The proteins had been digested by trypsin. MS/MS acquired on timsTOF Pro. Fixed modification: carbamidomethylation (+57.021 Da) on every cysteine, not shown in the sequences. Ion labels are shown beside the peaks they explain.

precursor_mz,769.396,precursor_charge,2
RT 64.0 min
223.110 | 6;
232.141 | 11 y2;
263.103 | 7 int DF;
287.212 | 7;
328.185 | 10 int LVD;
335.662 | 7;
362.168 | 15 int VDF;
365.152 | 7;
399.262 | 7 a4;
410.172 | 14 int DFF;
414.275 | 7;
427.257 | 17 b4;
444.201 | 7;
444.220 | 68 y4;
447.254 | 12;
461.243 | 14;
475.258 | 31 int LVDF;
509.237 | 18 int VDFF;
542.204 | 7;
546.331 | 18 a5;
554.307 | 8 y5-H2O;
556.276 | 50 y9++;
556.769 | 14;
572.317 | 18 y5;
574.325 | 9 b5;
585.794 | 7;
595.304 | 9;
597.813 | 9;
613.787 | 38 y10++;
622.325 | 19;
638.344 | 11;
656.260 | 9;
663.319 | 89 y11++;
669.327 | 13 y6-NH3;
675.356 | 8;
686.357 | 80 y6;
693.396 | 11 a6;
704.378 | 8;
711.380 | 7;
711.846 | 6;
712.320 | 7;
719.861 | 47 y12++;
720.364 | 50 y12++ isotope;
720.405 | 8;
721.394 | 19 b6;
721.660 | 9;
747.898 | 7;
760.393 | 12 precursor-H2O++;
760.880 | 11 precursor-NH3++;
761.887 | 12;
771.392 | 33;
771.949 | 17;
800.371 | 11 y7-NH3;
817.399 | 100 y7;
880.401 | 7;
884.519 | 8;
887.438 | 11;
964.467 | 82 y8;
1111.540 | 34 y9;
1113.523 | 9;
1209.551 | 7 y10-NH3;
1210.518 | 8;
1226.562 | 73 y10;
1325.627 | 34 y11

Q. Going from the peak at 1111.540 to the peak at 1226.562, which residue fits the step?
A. Measured gap 115.022 versus residue mass 115.027: a match to aspartate (D).

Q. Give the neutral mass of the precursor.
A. Evaluating 2 × (m/z − 1.00728) gives 1536.777 Da.

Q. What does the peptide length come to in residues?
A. 13 amino acid residues.

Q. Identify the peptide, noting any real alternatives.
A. VLVDFFMNKPDGR
Certainty: 99%

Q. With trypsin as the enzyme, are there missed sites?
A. Missed sites: 0.

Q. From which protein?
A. Eukaryotic translation initiation factor 3 subunit D (EDS130_LOCUS30472, A0A815DMH7, Adineta ricciae), residues 500 to 512; number of other genes with the same peptide: 1.

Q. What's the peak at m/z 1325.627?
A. The identity of the m/z 1325.627 peak is y11: the last 11 residues (VDFFMNKPDGR), charge 1+.

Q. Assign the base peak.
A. The signal at m/z 817.399 corresponds to y7, namely the last 7 residues (MNKPDGR), charge 1+.